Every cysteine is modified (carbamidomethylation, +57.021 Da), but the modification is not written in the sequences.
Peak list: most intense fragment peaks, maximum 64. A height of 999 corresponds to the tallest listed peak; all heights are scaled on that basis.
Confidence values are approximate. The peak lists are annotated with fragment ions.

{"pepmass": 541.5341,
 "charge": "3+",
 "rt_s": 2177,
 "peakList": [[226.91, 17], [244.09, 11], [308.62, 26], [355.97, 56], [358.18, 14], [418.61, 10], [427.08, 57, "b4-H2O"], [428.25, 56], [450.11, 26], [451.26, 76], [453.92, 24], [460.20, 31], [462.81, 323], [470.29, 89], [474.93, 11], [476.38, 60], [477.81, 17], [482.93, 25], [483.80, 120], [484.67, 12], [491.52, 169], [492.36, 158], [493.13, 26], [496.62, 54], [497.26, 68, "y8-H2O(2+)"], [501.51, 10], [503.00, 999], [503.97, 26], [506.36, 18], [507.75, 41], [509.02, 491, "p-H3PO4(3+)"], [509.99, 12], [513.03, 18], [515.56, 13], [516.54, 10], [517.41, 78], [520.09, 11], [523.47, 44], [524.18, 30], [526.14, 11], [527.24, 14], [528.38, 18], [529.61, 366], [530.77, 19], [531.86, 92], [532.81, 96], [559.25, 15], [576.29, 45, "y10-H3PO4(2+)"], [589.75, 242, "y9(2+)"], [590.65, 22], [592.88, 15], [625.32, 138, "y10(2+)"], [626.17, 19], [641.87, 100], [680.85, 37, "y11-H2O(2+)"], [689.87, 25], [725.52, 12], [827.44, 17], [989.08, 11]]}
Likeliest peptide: EDEAS(ph)T(ph)DVDEKPK
Confidence: confident, 99%
Competing matches: none
PTMs: phosphorylation on S5 and phosphorylation on T6; Theoretical neutral mass: 1621.5798 Da; Intensity explained: 23%; Backbone bonds with an ion: 2 of 12; Source protein: Monocarboxylate transporter 1 (Slc16a1, P53986); Protein positions: 457-469; Neutral mass: 1621.580 Da

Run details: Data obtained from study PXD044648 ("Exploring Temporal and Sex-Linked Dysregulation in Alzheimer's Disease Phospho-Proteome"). The sample was taken from Mus musculus. The peptides result from digestion with trypsin. The spectra come from LTQ Orbitrap Elite, and fragmentation was by CID. Fragment m/z values are accurate only to about 0.5.